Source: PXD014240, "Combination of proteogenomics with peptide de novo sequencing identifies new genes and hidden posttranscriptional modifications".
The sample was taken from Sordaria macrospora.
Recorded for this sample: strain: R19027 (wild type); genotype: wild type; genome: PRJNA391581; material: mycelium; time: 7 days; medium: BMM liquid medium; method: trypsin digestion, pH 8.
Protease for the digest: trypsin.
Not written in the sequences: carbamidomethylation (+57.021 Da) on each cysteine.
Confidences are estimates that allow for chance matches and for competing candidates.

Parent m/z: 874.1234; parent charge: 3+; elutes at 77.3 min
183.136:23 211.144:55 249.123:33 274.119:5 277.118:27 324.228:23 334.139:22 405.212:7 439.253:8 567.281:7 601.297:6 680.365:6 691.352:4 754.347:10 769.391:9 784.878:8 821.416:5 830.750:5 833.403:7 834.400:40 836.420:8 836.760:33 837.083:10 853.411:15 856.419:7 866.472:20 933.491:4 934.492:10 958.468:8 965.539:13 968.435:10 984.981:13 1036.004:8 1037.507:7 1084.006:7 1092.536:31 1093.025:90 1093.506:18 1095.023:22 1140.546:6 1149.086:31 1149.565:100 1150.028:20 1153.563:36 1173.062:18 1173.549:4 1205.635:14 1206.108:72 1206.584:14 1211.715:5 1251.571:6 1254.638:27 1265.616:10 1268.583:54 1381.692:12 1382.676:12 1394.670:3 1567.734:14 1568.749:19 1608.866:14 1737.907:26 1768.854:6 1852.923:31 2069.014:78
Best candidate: IPLIDTDDETGRETVVSVITQYR, probability 99%
Bonds covered: 12 of 22
Protein: CBS domain-containing protein (SMACR_07041, A0A8S8ZXC3)
Species: Sordaria macrospora
Stretches of unproven order: T6-D7, T10-V15, S17-V18, T20-R23
Annotation:
mz,ion
211.144,b2
324.228,b3
439.253,PLID internal
567.281,y4
680.365,y5
836.420,y22^3
866.472,y7
965.539,y8
1084.006,y19-17^2
1092.536,y19^2
1140.546,y20-17^2
1608.866,y14
1737.907,y15
1852.923,y16
2069.014,y18